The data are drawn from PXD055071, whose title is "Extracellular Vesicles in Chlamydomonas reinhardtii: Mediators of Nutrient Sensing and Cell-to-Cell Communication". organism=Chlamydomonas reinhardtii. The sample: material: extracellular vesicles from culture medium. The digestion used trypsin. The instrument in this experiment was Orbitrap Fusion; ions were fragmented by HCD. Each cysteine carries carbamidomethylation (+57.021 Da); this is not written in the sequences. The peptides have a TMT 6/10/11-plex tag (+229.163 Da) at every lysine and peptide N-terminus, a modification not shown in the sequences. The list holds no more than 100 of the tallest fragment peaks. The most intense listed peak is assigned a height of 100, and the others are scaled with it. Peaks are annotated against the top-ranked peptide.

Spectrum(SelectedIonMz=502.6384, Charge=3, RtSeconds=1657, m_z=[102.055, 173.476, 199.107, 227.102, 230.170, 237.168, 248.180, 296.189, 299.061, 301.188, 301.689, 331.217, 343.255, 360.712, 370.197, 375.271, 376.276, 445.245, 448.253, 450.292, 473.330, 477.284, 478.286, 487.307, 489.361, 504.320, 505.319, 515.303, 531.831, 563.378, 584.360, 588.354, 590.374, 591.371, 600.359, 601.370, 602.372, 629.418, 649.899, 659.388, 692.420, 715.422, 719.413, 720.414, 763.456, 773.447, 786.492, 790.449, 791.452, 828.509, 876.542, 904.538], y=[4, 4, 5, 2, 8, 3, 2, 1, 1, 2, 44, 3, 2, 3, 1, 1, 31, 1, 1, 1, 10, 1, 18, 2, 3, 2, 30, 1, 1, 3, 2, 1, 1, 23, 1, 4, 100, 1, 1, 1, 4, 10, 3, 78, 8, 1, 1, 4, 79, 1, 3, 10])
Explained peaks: 376.276 -> y(1), 505.319 -> y(2), 602.372 -> y(3), 301.689 -> y(3)^2, 786.492 -> y(5), 588.354 -> y(8)^2, 331.217 -> b(1), 478.286 -> b(2), 591.371 -> b(3), 720.414 -> b(4), 791.452 -> b(5), 904.538 -> b(6), 487.307 -> y(2)-18, 584.360 -> y(3)-18, 773.447 -> b(5)-18, 450.292 -> a(2), 563.378 -> a(3), 692.420 -> a(4), 763.456 -> a(5), 876.542 -> a(6), 199.107 -> int. PE-28, 227.102 -> int. PE, 102.055 -> immonium E, 230.170 -> whole tag
Peptide matches:
1. TFIEALPEK, probability 99%
Mods: only the fixed ones; Molecular formula: C65[13C]8H118N12[15N]2O19; Mass error: +1.8 ppm; Explained intensity: 87%; Species: Chlamydomonas reinhardtii; Observed mass: 1504.893 Da; Residues the ladder does not order: none